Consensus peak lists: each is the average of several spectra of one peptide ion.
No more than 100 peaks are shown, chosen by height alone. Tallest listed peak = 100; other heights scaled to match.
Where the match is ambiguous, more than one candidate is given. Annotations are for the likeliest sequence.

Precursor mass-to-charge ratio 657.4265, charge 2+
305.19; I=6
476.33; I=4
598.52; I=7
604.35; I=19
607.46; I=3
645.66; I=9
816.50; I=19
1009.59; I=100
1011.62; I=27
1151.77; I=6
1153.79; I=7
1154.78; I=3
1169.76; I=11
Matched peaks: 604.35 is b3+, 816.50 is b5+
Putative peptide: [iTRAQ8plex]-AVELVILPR, probability 90%
Modifications: an iTRAQ 8-plex tag on the N-terminus
Molecular formula: C54[13C]7H108N15[15N]O15
Theoretical neutral mass: 1312.8385 Da
Backbone bonds with an ion: 2 of 8
From protein: Magnesium-chelatase subunit ChlD, chloroplastic (CHLD, Q9SJE1)
Location: 389-397
Protein's organism: Arabidopsis thaliana
Order taken from the database: A1-E3, L4-V5, I6-R9

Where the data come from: Sampled organism(s): Arabidopsis thaliana. Fragment ions were generated by CID. Fragment masses are of low resolution, good to about 0.5 m/z.